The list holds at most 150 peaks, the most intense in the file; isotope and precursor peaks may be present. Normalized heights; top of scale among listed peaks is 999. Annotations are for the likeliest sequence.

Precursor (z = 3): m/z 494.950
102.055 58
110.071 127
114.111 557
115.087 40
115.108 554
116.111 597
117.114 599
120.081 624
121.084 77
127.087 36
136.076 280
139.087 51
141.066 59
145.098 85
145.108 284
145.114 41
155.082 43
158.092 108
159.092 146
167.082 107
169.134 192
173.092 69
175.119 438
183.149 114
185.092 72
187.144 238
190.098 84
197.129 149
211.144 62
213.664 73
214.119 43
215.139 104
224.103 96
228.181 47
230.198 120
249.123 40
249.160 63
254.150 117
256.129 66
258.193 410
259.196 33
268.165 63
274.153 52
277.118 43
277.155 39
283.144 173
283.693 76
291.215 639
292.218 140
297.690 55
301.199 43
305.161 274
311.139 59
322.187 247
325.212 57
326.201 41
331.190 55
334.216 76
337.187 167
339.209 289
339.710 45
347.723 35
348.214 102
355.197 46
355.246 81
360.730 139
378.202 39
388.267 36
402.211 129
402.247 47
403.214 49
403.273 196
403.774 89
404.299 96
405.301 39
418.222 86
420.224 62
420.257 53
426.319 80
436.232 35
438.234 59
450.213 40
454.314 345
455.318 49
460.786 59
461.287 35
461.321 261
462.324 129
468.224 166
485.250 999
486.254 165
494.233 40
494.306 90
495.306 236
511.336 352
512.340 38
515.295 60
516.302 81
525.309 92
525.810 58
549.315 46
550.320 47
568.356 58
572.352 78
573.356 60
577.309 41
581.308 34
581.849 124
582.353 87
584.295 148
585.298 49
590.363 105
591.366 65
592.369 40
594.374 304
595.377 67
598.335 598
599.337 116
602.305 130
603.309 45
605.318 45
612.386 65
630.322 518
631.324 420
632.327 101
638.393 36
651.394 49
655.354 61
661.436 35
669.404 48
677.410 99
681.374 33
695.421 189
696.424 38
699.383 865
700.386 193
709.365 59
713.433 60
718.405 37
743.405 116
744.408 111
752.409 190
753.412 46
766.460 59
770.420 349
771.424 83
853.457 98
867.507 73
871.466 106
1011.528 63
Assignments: y1 +R = 175.119, y2 +F = 322.187, y3 +Y = 485.250, y4 +L = 598.335, y5 +T = 699.383, y6 +A = 770.420, y7 +T = 871.466, b1 +(+144.10)-L = 258.193, b2 +P = 355.246, b3 +V = 454.314, b4 +G = 511.336, b5 +T = 612.386, b6 +T = 713.433, y1-NH3 = 158.092, y2-NH3 = 305.161, y3-NH3 = 468.224, y4-NH3 = 581.308, y5-H2O = 681.374, y6-H2O = 752.409, y7-H2O = 853.457, y9-H2O = 1011.528, b5-H2O = 594.374, b6-H2O = 695.421, b7-H2O = 766.460, b8-H2O = 867.507, a1 = 230.198, a3 = 426.319, internal TA-CO = 145.098, internal TA-H2O = 155.082, internal PV-CO = 169.134, internal TA = 173.092, internal TL-CO = 187.144, internal PV = 197.129, internal TL = 215.139, internal LY-CO = 249.160, internal PVG = 254.150, internal LY = 277.155, internal YF-CO = 283.144, internal YF = 311.139, internal PVGT = 355.197, internal TLY = 378.202, imm F = 120.081, imm Y = 136.076, whole tag = 145.108, reporter = 114.111, reporter = 115.108, reporter = 116.111, reporter = 117.114, imm F M+1 = 121.084, b1 M+1 = 259.196, b3 M+1 = 455.318, y3 M+1 = 486.254, b4 M+1 = 512.340, b5-H2O M+1 = 595.377, y4 M+1 = 599.337, b6-H2O M+1 = 696.424, y5 M+1 = 700.386, y6-H2O M+1 = 753.412, y6 M+1 = 771.424
Candidate: (+144.10)-LPVGTTATLYFR 0.99
Mods: an iTRAQ 4-plex tag on the N-terminus | Protein: Very-long-chain enoyl-CoA reductase (Tecr, Q9CY27) | Residues: 68-79 | Neutral mass: 1481.828 Da

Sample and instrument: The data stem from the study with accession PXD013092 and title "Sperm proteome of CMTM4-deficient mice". The sample was prepared from Mus musculus. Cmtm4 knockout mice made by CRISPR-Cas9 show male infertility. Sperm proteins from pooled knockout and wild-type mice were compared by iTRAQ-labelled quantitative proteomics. Experimental condition: material: sperm; itraq mix: Cmtm4 knockout and wild type. Protease: trypsin. Recorded on Q Exactive.